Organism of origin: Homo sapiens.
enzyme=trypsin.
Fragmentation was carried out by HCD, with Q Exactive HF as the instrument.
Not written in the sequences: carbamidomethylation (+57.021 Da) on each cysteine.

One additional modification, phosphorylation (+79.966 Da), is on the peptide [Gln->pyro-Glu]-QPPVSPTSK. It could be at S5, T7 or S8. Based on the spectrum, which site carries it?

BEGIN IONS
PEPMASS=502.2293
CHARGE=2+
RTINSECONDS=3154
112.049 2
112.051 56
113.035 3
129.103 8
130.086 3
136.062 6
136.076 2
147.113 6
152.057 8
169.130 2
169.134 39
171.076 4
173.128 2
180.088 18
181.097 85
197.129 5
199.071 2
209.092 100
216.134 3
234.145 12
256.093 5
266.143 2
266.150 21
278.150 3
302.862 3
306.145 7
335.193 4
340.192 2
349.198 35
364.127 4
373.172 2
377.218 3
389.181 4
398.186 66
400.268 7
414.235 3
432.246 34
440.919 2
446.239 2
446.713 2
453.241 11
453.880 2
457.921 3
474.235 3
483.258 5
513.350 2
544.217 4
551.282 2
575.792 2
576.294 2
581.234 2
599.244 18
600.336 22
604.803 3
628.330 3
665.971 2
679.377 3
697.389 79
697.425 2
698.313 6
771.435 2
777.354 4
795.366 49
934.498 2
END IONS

Answer: S5 ([Gln->pyro-Glu]-QPPVS[Phospho]PTSK). The evidence from y(3) at 335.193 and y(4) at 432.246 fits S5 and not T7. On the basis of y(2) at 234.145, y(3) at 335.193 and y(4) at 432.246, the site that fits is S5, not S8.

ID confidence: 99%
Annotation:
y(1)-H2O	129.10
y(1)-NH3	130.09
y(1)	147.11
internal PV-CO	169.13
a(2)	181.10
internal PV	197.13
b(2)	209.09
y(2)-H2O	216.13
y(2)	234.15
a(3)	278.15
b(3)	306.15
y(3)	335.19
y(7)-H3PO4^2	349.20
internal PVS[Phospho]	364.13
y(7)-H2O^2	389.18
y(7)^2	398.19
y(4)-H2O	414.24
y(4)	432.25
y(8)^2	446.71
precursor-H3PO4^2	453.24
b(5)-H3PO4	474.24
y(5)-H2O	581.23
y(5)	599.24
y(6)-H3PO4	600.34
y(7)-H3PO4	697.39
y(6)	698.31
y(7)-H2O	777.35
y(7)	795.37